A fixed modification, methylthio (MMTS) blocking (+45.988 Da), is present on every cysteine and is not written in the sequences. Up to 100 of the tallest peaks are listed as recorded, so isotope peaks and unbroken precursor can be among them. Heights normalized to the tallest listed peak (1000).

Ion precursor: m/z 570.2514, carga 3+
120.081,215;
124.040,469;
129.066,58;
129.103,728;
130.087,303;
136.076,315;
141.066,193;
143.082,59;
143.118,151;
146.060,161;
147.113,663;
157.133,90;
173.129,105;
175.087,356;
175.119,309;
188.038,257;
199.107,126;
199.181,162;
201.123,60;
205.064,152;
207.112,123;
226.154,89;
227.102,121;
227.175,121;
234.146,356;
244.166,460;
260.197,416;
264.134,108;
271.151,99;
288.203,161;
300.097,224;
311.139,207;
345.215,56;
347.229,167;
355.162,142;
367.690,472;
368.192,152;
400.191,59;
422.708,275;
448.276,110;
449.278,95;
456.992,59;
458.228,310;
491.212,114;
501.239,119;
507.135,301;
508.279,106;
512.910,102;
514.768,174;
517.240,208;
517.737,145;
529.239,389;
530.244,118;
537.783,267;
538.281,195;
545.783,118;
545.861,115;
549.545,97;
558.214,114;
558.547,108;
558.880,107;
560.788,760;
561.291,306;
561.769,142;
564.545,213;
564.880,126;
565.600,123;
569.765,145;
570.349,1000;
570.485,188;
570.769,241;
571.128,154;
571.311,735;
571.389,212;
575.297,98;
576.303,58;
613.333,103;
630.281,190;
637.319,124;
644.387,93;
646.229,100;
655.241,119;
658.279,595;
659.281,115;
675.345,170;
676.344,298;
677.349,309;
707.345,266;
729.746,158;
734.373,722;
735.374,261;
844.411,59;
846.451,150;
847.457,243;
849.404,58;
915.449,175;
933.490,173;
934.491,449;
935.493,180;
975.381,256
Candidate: NREEEW[Oxidation]DPEYTPK - probable
Elemental formula: C74H105N19O28; Intensity explained: 31%; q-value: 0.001; Source protein: Thyroid hormone receptor-associated protein 3 (THRAP3, Q9Y2W1); Position in protein: 864-876; Measured neutral mass: 1707.732 Da; Order not fixed by the main ion series: N1-R2
Identified fragments: y1-18 129.10, y1-17 130.09, immonium Y 136.08, y1 147.11, y2-18 226.15, y2 244.17, b2 271.15, y3 345.22, y6^2 367.69, y6^2+i 368.19, b3 400.19, internal PEYT 491.21, a4 501.24, y4 508.28, y8-18^2 517.24, y8-18^2+i 517.74, b4 529.24, b4+i 530.24, a5 630.28, y5 637.32, b5 658.28, b5+i 659.28, y6 734.37, y6+i 735.37, y7 849.40, b7 975.38

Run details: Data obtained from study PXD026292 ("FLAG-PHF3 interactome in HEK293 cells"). Sampled organism(s): Homo sapiens. Experimental condition: strain: HEK293T; material: cells (anti-FLAG immunoprecipitate); treatment: empty vector control; time: 48 h after transfection; extract: glycine eluate, trypsin digest. Cleavage enzyme: trypsin. Acquired on Q Exactive with HCD.